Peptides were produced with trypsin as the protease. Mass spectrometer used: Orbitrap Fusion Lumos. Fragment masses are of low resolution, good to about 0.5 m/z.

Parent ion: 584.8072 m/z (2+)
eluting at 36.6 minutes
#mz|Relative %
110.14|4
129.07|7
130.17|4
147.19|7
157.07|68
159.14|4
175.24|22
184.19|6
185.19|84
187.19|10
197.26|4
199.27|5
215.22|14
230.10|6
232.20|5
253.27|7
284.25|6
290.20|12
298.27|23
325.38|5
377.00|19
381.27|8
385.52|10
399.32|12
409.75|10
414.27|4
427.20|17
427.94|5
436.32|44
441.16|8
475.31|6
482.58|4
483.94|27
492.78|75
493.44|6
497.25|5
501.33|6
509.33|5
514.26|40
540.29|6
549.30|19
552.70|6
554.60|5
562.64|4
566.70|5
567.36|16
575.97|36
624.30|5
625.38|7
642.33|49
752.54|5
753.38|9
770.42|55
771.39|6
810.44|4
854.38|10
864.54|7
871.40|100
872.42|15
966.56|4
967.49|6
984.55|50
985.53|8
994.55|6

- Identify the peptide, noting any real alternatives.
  {"ALLTQQSHDR": "99%"}

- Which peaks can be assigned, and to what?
  110.14 → imm. H
157.07 → a2+ or y1-H2O+
175.24 → y1+
185.19 → b2+
290.20 → y2+
298.27 → b3+
381.27 → b4-H2O+
399.32 → b4+
427.20 → y3+
436.32 → y7++
483.94 → y8-H2O++
492.78 → y8++
497.25 → y4-NH3+
509.33 → b5-H2O+
514.26 → y4+
549.30 → y9++
575.97 → p-H2O++
624.30 → y5-H2O+
625.38 → y5-NH3+
642.33 → y5+
753.38 → y6-NH3+
770.42 → y6+
771.39 → y6+ iso1
854.38 → y7-NH3+
871.40 → y7+
872.42 → y7+ iso1
967.49 → y8-NH3+
984.55 → y8+
985.53 → y8+ iso1
994.55 → b9+

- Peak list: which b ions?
  b2, b3, b4 and b9.